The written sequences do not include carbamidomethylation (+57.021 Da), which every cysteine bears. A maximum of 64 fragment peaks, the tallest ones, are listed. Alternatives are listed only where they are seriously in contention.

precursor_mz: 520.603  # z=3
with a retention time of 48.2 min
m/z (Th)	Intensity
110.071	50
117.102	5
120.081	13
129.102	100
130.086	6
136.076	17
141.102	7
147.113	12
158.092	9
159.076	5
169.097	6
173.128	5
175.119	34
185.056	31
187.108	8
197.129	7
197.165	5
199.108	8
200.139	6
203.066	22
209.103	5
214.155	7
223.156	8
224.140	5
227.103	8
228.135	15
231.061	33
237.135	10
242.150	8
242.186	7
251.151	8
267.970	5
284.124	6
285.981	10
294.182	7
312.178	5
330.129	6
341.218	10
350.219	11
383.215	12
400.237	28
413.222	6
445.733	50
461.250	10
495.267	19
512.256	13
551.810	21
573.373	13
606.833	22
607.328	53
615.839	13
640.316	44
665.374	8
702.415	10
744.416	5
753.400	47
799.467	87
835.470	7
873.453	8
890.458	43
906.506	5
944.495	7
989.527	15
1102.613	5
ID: DDVQLVHIQEAHR (very high)
Modifications: none; Theoretical neutral mass: 1558.7852 Da; Share of listed intensity explained: 57%; Backbone bonds with an ion: 11 of 12; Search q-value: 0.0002; Measured neutral mass: 1558.787 Da; Order not fixed by the main ion series: none
Fragment ions: [(175.119, "y1"), (312.178, "y2"), (383.215, "y3"), (512.256, "y4"), (640.316, "y5"), (753.400, "y6"), (890.458, "y7"), (445.733, "y7^2"), (989.527, "y8"), (495.267, "y8^2"), (1102.613, "y9"), (551.810, "y9^2"), (615.839, "y10^2"), (665.374, "y11^2"), (231.061, "b2"), (330.129, "b3"), (158.092, "y1-NH3"), (606.833, "y10-H2O^2"), (607.328, "y10-NH3^2"), (203.066, "a2"), (200.139, "int VQ-CO"), (209.103, "int AH"), (214.155, "int QL-CO"), (223.156, "int HI-CO"), (228.135, "int VQ"), (237.135, "int VH"), (242.150, "int QL"), (251.151, "int HI"), (341.218, "int VQL"), (350.219, "int LVH"), (110.071, "imm. H")]

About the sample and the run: The proteins were cleaved with trypsin. Peptides were fragmented with HCD and the spectra were recorded on Orbitrap Exploris 480.